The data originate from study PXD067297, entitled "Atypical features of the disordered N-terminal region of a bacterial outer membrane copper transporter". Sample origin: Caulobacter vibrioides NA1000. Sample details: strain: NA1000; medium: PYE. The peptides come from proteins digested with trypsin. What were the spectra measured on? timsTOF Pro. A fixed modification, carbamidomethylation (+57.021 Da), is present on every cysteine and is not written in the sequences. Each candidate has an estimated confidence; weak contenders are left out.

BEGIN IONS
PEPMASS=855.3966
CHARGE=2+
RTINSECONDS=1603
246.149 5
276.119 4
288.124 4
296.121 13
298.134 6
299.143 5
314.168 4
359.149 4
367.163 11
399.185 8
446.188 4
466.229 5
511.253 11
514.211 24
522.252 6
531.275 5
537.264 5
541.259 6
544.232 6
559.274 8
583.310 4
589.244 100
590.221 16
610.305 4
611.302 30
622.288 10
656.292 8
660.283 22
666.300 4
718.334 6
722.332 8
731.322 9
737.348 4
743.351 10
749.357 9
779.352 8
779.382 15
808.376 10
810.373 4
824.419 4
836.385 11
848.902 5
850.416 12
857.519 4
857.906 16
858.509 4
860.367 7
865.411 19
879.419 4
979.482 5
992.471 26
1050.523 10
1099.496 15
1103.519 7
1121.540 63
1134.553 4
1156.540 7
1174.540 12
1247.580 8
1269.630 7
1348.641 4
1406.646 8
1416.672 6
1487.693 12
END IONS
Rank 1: ELAPEAPAAEAAPESAEG
Probability: 0.90
Other candidates: -
Modifications: none | Precursor mass error: -0.3 ppm | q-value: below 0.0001 | Protein: Small ribosomal subunit protein uS2 (rpsB, B8GWS3) | Location: 251-268 | Protein's organism: Caulobacter vibrioides
Assignments:
m/z 276.12: y3 +AEG
m/z 589.24: y6 +PES
m/z 660.28: y7 +A
m/z 731.32: y8 +A
m/z 860.37: y9 +E
m/z 1099.50: y12 +PAA
m/z 314.17: b3 +ELA
m/z 611.30: b6 +PEA
m/z 779.38: b8 +PA
m/z 850.42: b9 +A
m/z 979.48: b10 +E
m/z 1050.52: b11 +A
m/z 1121.54: b12 +A
m/z 522.25: b5-H2O
m/z 1103.52: b12-H2O
m/z 1416.67: b15-H2O
m/z 1487.69: b16-H2O
m/z 583.31: a6
m/z 466.23: internal PEAPA
m/z 511.25: internal PAAEAA
m/z 514.21: internal PESAE
m/z 537.26: internal PEAPAA